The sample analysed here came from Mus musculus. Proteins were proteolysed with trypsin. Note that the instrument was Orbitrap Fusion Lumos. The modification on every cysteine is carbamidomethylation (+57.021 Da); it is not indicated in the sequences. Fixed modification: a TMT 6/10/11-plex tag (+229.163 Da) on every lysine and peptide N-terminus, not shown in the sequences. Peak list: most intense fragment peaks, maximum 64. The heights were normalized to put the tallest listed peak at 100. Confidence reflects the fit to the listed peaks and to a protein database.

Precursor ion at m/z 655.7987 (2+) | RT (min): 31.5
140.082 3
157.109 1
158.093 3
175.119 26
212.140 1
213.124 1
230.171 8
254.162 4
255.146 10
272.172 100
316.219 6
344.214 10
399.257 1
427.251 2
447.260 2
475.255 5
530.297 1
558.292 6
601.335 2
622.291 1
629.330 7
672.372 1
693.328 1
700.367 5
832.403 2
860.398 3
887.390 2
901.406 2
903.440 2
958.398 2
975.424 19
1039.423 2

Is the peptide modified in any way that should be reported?
Modified: yes (oxidation on M3).

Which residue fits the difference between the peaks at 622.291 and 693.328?
Spacing 71.037 -> alanine (A), residue mass 71.037.

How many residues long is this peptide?
It has 9 residues.

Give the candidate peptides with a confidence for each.
  NMM(ox)AACDPR, 0.98

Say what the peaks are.
157.11 [y1-H2O] | 158.09 [y1-NH3] | 175.12 [y1] | 230.17 [intact tag] | 254.16 [y2-H2O] | 255.15 [y2-NH3] | 272.17 [y2] | 316.22 [a1] | 344.21 [b1] | 447.26 [a2] | 475.26 [b2] | 558.29 [b3-CH4SO] | 622.29 [b3] | 629.33 [b4-CH4SO] | 693.33 [b4] | 700.37 [b5-CH4SO] | 860.40 [b6-CH4SO] | 975.42 [b7-CH4SO] | 1039.42 [b7]

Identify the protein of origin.
Tubulin beta-3 chain (Tubb3, Q9ERD7), residues 298 to 306; it is shared, with other genes numbering 6.

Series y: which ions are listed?
y1 and y2.